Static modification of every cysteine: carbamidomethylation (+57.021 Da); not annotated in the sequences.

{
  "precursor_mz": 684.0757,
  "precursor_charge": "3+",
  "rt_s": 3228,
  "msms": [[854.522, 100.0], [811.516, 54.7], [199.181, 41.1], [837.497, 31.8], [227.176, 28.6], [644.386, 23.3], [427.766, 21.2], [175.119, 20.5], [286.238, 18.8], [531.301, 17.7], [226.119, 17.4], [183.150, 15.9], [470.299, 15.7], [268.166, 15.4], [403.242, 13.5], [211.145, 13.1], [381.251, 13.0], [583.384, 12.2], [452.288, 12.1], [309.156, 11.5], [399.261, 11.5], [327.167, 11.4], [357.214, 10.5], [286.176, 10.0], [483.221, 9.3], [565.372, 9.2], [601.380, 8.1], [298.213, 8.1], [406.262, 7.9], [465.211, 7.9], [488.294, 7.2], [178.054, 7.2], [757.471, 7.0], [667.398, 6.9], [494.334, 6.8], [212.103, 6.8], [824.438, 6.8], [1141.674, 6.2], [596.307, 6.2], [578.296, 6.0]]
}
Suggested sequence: IIATLAPGATSSLPLLQGK[Carbamyl]R [probable]
Mods: carbamylation on K19
Chemical formula: C91H160N26O27
Monoisotopic mass: 2049.1946 Da
Error: +5.2 ppm
Cleavages seen: 11 of 19
Source protein: DUF255 domain-containing protein (NITINOP_2315, A0A0S4KSG6)
Residues: 636-655
Taxon: Candidatus Nitrospira
Explained peaks:
y1 175.119
int LP-28 183.150
a2 199.181
int LP 211.145
int APG 226.119
b2 227.176
int IAT-18 268.166
int IAT 286.176
b3 298.213
int PGAT 327.167
int ATLA 357.214
b4-18 381.251
b4 399.261
y3 403.242
y7^2 427.766
int PLLQ 452.288
b5-18 494.334
y4 531.301
b6-18 565.372
b6 583.384
y5 644.386
y6 757.471
y7-17 837.497
y7 854.522
y10 1141.674

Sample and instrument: Derived from Candidatus Nitrospira inopinata. The sample was digested using trypsin. Acquisition: HCD on Q Exactive HF.